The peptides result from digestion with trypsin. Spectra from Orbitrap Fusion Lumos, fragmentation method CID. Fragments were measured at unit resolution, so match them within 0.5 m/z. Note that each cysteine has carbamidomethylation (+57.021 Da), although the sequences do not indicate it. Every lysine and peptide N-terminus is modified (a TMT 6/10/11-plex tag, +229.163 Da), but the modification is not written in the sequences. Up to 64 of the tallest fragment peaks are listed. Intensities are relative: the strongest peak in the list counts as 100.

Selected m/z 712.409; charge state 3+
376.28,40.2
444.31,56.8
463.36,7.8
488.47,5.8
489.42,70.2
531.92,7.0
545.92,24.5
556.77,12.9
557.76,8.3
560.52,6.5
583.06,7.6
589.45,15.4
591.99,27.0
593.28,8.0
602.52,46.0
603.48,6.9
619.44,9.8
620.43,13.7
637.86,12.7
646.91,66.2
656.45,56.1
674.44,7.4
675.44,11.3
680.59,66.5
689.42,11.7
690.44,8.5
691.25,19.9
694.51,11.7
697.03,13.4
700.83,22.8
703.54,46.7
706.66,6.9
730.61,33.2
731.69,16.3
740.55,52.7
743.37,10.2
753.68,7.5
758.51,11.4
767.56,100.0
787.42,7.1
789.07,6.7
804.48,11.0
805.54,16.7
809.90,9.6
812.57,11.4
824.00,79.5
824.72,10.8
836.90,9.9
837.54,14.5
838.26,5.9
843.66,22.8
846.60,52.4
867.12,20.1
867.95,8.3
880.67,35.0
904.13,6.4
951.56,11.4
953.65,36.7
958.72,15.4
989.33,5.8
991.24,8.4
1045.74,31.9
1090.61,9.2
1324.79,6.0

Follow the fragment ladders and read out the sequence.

Precursor m/z 712.409, charge 3+, neutral mass 2134.205 Da.

y series, C-terminal residue first, counted from water plus a proton (19.018):
y1 376.28: +357.26 = K(+229.16)
y2 489.42: +113.14 = L/I
y3 602.52: +113.10 = L/I
y4 730.61: +128.09 = Q
y5 843.66: +113.05 = L/I
y6 958.72: +115.06 = D
y7 1045.74: +87.02 = S
Last y ion to MH+: 1089.47 = a gap (residues unknown)

Take a proton (1.007) as the start and read the b series from the N-terminus:
b2 444.31: +443.30 = a gap (could be D + V, or L/I + T, after taking off the terminal +229.16, in either order)
b4 656.45: +212.14 = a gap (could be D + P, or L/I + V, in either order)
b5 743.37: +86.92 = S
b7 953.65: +210.28 = a gap (could be L/I + P, in either order)
b8 1090.61: +136.96 = H

Partial sequence: [gap 443.30][gap 212.14]S[gap 210.28]HSDLQLLK. L stands for leucine or isoleucine, which have the same mass.

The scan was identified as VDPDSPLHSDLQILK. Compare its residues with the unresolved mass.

443.30 = [+229.1629]-VD (calculated 443.258)
212.14 = PD (calculated 212.080)
210.28 = PL (calculated 210.137)
Whole peptide: calculated 2134.204 Da, measured 2134.205.

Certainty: very strong
Peak labels: 376.28 = y1, 444.31 = b2, 489.42 = y2, 545.92 = b8^2, 583.06 = y8-18^2, 589.45 = b9^2, 591.99 = y8^2, 602.52 = y3, 603.48 = y3 isotope, 637.86 = b10-18^2, 646.91 = b10^2, 656.45 = b4, 694.51 = b11-18^2, 697.03 = y10^2, 703.54 = b11^2, 706.66 = parent-18^3, 730.61 = y4, 731.69 = y4 isotope, 740.55 = y11^2, 743.37 = b5, 758.51 = b12-18^2, 767.56 = b12^2, 789.07 = y12-18^2, 824.00 = b13^2, 837.54 = y13-18^2, 843.66 = y5, 846.60 = y13^2, 880.67 = b14^2, 904.13 = y14^2, 953.65 = b7, 958.72 = y6, 1045.74 = y7, 1090.61 = b8